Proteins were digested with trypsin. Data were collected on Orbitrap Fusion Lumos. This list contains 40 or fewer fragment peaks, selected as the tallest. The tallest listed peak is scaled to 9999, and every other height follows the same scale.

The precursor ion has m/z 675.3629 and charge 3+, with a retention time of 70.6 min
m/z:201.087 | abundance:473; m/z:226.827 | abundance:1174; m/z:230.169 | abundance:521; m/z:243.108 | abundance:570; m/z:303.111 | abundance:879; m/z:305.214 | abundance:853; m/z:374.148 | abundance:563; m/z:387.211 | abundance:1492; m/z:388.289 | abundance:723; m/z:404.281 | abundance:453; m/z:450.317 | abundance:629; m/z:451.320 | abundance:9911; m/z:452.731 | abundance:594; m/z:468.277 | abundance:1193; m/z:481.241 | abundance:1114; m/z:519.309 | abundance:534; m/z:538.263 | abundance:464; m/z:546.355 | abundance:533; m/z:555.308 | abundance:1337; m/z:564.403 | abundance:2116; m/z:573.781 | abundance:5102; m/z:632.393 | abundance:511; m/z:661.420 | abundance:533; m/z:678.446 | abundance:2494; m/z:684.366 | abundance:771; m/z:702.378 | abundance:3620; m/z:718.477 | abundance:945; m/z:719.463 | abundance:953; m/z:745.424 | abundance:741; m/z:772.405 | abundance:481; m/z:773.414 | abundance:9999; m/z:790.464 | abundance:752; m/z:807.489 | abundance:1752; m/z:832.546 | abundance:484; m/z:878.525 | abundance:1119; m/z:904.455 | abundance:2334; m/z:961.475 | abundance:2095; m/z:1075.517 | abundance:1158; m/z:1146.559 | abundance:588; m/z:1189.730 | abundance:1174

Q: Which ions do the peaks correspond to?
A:
ion	m/z
y_1	451.320
y_2	564.403
y_3	678.446
y_4	807.489
y_5	878.525
b_1	468.277
b_2	555.308
b_3	702.378
b_4	773.414
b_5	904.455
b_6	961.475
b_7	1075.517
b_8	1146.559
y_3-NH3	661.420
y_4-NH3	790.464
b_3-H2O	684.366
a_4	745.424
AE internal	201.087
GNA internal	243.108
MGN internal	303.111
AMGN internal	374.148
intact tag	305.214

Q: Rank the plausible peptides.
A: (tmtpro)-YSFAMGNAAENIK(tmtpro)
How sure: near certain, 99%

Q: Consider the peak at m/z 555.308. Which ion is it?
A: m/z 555.308 is identified as b_2, representing the first 2 residues (YS), charge 1+.

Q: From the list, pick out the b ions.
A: b1, b2, b3, b4, b5, b6, b7 and b8.